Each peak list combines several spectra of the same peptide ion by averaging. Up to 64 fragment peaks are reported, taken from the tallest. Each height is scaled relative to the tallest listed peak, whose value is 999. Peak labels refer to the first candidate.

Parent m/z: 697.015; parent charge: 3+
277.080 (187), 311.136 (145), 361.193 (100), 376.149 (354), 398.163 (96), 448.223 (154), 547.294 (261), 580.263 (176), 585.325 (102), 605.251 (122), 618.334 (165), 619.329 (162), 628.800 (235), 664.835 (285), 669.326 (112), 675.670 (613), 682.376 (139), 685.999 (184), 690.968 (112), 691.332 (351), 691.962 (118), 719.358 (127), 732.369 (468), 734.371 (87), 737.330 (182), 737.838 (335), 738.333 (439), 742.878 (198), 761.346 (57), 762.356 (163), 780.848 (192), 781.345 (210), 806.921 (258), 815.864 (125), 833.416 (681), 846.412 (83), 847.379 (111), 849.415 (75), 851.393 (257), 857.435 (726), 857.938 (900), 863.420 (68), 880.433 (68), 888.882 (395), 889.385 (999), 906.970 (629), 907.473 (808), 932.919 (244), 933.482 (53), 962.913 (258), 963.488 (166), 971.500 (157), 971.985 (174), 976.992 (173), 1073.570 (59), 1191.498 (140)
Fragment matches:
361.193: y2
448.223: y3
547.294: y4
618.334: y5
732.369: y6
833.416: y7
664.835: y12^2+
742.878: y13^2+
806.921: y14^2+
857.435: y15^2+
906.970: y16^2+
971.500: y17^2+
277.080: b2
376.149: b3
605.251: b5
761.346: b6
628.800: b11^2+
734.371: y13-NH3^2+
675.670: precursor-CH4SO^3+
691.332: precursor-NH3^3+
857.938: y15^2+ iso1
907.473: y16^2+ iso1
971.985: y17^2+ iso1
Ranking:
1. M[Oxidation]EVTQRPPMAVTNAVSWR (confidence 99%)
Molecular formula: C89H145N27O27S2
Intensity explained: 56%
Order taken from the database: P7-V11, W17-R18

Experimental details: The material is from Zea mays. Fragmentation technique: CID.